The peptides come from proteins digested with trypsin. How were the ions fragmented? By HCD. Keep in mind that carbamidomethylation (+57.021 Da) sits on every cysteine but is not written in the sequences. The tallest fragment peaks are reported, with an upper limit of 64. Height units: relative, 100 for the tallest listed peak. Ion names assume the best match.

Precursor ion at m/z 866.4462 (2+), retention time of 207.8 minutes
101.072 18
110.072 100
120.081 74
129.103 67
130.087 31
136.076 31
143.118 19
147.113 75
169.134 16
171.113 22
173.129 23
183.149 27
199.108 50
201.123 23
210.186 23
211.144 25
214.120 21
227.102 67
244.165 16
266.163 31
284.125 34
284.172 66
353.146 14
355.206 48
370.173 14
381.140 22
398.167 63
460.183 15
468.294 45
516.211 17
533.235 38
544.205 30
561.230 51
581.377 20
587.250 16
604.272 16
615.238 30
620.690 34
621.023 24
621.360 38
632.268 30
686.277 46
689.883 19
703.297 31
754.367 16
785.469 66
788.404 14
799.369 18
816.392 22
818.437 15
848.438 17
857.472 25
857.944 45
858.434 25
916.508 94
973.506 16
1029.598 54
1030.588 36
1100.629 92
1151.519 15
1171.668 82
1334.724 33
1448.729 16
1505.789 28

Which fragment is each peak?
110.072 immonium H, 916.508 y8, 1100.629 y10, 1171.668 y11, 147.113 y1, 120.081 immonium F, 227.102 b2, 129.103 y1-H2O, 785.469 y7, 284.172 y2, 398.167 b4, 1029.598 y9, 561.230 b5, 199.108 a2, 355.206 y3, 686.277 b7-NH3, 468.294 y4, 533.235 a5, 284.125 b3, 1334.724 y12, 266.163 y2-H2O, 130.087 y1-NH3, 136.076 immonium Y, 615.238 b6-NH3, 544.205 b5-NH3, 632.268 b6, 1505.789 y14, 381.140 b4-NH3, 816.392 b8, 581.377 y5, 799.369 b8-NH3, 604.272 a6, 1448.729 b14, 1151.519 b11, 370.173 a4

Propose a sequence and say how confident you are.
PEGNYAAIMGFILAHK
Probability correct: 99%

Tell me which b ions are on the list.
b2, b3, b4, b5, b6, b8, b11 and b14.

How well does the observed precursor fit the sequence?
Error -2.1 ppm vs. calculated m/z 866.4480.

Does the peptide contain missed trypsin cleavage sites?
No.